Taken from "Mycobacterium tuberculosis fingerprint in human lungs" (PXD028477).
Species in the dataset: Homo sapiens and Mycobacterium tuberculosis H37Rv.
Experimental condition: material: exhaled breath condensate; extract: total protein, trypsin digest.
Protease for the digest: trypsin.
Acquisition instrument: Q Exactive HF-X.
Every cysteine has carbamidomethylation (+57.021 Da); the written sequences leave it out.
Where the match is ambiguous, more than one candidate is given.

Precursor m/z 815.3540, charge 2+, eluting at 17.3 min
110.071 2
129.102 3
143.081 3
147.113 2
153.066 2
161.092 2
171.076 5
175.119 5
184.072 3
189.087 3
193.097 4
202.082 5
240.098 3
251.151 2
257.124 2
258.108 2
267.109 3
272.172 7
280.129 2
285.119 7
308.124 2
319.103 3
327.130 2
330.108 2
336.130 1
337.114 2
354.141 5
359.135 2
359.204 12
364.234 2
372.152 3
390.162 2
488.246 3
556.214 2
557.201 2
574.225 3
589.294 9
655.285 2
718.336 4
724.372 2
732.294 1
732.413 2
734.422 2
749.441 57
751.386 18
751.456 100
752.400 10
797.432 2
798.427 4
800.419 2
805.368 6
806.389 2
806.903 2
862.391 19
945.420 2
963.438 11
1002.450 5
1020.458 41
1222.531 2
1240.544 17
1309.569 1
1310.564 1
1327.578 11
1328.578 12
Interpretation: unknown